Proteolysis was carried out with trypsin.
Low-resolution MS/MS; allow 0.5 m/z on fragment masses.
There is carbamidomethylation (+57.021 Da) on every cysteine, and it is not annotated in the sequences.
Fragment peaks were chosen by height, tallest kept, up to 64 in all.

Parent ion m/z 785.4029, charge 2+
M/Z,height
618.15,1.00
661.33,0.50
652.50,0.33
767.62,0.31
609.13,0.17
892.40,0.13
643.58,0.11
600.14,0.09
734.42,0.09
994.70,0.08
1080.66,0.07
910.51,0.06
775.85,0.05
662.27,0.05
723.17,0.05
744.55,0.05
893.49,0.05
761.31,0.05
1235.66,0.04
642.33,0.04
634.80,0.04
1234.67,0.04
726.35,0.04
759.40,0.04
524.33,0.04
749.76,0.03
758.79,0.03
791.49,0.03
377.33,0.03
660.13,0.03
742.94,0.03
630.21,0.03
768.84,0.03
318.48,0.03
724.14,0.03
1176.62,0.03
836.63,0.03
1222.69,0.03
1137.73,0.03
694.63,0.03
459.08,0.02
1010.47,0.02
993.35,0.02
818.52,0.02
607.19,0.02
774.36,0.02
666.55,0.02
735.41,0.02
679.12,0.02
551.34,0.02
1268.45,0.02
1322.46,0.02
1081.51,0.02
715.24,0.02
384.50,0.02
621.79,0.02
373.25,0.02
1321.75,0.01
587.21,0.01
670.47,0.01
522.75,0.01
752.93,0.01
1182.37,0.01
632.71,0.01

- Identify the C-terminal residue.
  It is arginine (R).

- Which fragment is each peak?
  {"377.33": "y3", "524.33": "y4", "609.13": "y12-H2O(2+)", "618.15": "y12(2+)", "652.50": "y13-H2O(2+)", "661.33": "y13(2+)", "734.42": "y6", "735.41": "y6 13C", "761.31": "b8-H2O", "774.36": "y7-NH3", "791.49": "y7", "818.52": "b9-H2O", "892.40": "y8", "893.49": "y8 13C", "1080.66": "y10", "1081.51": "y10 13C", "1137.73": "y11", "1234.67": "y12"}

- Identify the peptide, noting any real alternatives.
  FTSPGSTTGPLFTTR
Confidence in the match: high, 99%
Alternative assignments: nothing close

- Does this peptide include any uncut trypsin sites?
  None present.

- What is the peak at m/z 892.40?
  m/z 892.40, ion y8, the last 8 residues (TGPLFTTR), charge 1+.